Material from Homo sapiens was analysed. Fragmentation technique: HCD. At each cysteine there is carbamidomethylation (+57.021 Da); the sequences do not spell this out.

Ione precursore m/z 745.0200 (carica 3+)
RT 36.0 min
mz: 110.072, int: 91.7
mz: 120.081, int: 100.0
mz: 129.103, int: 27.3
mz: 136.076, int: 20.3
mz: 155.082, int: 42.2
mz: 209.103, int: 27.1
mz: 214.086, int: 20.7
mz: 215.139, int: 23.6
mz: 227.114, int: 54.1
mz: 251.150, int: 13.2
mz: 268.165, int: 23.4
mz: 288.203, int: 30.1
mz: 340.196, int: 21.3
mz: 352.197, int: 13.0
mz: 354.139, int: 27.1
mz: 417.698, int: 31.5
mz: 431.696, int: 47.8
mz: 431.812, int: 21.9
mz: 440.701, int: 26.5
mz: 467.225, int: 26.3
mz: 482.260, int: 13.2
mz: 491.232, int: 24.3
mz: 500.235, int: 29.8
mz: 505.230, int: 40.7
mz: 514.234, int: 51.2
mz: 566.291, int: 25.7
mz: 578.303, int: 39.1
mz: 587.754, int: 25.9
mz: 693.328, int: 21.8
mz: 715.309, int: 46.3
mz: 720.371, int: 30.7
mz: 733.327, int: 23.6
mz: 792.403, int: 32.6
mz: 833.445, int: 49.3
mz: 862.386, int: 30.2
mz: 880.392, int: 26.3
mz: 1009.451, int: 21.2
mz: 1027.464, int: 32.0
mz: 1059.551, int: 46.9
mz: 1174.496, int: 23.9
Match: ELSHHEFFM(ox)PGLVDTHIHA
Chance of being right: 99%
Elemental formula: C101H145N27O29S
Explained intensity: 76%
Protein: Guanine deaminase (GDA, Q9Y2T3)
Species: Homo sapiens
Stretches of unproven order: E1-H4, H5-E6, P10-L12, T15-H16, H18-A19
What each peak is: imm F (120.08) | imm H (110.07) | y2 (227.11) | b8++ (514.23) | b7-H2O++ (431.70) | y10 (1059.55) | b6-H2O (715.31) | internal-PG (155.08) | b8-H2O++ (505.23) | y5 (578.30) | y7 (792.40) | b8 (1027.46) | b7-H2O (862.39) | internal-DTH (354.14) | y2-H2O (209.10) | b7++ (440.70) | b4 (467.23) | b7 (880.39) | b9++ (587.75) | b9 (1174.50) | a2 (215.14) | b6 (733.33) | internal-PGL (268.17) | y6 (693.33) | y3 (340.20) | b8-H2O (1009.45) | internal-PGLVD (482.26) | internal-HI (251.15) | internal-THI (352.20)